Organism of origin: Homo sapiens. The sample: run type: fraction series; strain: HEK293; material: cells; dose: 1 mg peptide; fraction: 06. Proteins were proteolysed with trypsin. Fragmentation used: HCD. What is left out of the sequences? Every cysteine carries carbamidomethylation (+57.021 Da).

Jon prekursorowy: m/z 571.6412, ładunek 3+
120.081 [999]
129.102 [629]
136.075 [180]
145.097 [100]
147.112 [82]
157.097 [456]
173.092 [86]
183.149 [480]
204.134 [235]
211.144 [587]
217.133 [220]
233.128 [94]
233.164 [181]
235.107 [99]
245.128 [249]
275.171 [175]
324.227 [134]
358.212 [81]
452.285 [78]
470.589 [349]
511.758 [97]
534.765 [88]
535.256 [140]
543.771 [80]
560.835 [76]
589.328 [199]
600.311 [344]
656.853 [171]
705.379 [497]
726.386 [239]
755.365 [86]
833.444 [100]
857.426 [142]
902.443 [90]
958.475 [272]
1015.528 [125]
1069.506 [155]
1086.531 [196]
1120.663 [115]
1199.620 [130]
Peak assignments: immonium F (120.081), a1 (129.102), internal-PL (211.144), y13++ (705.379), internal-PL-CO (183.149), b1 (157.097), y13+++ (470.589), y11++ (600.311), y9 (958.475), internal-FP (245.128), y7 (726.386), y2 (204.134), internal-FP-CO (217.133), y6 (589.328), y10 (1086.531), y3 (275.171), y12++ (656.853), y10-NH3 (1069.506), y8 (857.426), y10-NH3++ (535.256), internal-PLI (324.227), y11 (1199.620), y10-H2O++ (534.765), y1 (147.112), internal-FPL (358.212), y10++ (543.771), internal-PLIQ (452.285)
Top hit: [Carbamyl]-LFPLIQTMHSNLAGK
Est. probability: 99%
Other contenders: nothing close
Modifications: carbamylation on the N-terminus
Elemental formula: C77H125N21O21S
Precursor error: -3.6 ppm
Matched intensity: 84%
Cleavages seen: 12 of 14
Species: Homo sapiens
Observed mass: 1711.902 Da
Residues whose order the peaks leave open: S10-L12